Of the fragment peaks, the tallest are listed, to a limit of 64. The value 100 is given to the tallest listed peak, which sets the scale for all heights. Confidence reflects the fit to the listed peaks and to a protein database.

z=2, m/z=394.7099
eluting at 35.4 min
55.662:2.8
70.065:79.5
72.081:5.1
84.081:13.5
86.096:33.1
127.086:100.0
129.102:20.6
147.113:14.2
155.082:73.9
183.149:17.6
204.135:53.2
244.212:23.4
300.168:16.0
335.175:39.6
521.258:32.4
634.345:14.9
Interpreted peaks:
147.113 y1
204.135 y2
335.175 y3
521.258 y4
634.345 y5
155.082 b2
129.102 y1-H2O
127.086 a2
70.065 immonium P
84.081 immonium K-NH3
86.096 immonium L/I
Likeliest peptide: GPIWMGK (confidence 0.99)
Modified residues: none
Chemical formula: C37H57N9O8S
Precursor error: +0.2 ppm
Bond coverage: 5 of 6
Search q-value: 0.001
Species: Mus musculus
Measured neutral mass: 787.405 Da
Stretches of unproven order: G1-P2

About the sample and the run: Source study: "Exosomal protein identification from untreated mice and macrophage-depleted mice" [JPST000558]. In terms of species, the sample is from Mus musculus. The sample: material: plasma-derived exosomes; treatment: untreated. Proteolysis was carried out with trypsin. The measurements were made on Q Exactive.